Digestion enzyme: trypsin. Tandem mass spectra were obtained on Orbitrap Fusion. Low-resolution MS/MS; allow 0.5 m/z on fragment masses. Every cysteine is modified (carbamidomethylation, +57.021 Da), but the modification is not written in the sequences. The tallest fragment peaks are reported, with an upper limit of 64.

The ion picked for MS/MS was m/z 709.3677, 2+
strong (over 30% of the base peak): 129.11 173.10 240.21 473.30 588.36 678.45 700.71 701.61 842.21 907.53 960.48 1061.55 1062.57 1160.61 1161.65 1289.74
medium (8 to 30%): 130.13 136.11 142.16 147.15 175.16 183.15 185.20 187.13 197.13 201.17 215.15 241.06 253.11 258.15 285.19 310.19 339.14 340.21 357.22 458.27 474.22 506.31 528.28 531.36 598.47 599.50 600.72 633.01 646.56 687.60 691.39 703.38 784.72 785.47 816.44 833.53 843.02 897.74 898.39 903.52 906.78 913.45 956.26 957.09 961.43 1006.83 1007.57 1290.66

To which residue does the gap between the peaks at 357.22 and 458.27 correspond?
Gap of 101.05 observed, consistent with residue mass 101.05 for threonine (T).

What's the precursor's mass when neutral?
Take the m/z, subtract 1.00728, multiply what remains by 2, and you get 1416.721 Da.

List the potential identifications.
- KEVTGSLDDGQLR	firm

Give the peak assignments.
175.16 -> y1 | 240.21 -> b2-H2O | 258.15 -> b2 | 339.14 -> b3-H2O | 357.22 -> b3 | 458.27 -> b4 | 473.30 -> y4 | 474.22 -> y4 13C | 531.36 -> y10++ | 588.36 -> y5 | 700.71 -> precursor-H2O++ | 703.38 -> y6 | 816.44 -> y7 | 903.52 -> y8 | 960.48 -> y9 | 961.43 -> y9 13C | 1061.55 -> y10 | 1062.57 -> y10 13C | 1160.61 -> y11 | 1161.65 -> y11 13C | 1289.74 -> y12 | 1290.66 -> y12 13C

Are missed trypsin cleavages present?
The sequence shows 1: after K1.

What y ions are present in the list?
y1, y4, y5, y6, y7, y8, y9, y10, y11 and y12.

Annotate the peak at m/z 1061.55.
The peak at m/z 1061.55 is y10: the last 10 residues (TGSLDDGQLR), charge 1+.

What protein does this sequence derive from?
RNA binding protein, contains S1 domain (Putative transcriptional accessory protein, RNA binding) (MSMEI_2765, I7G9M1), residues 53 to 65 (other genes whose proteins hold it: 1).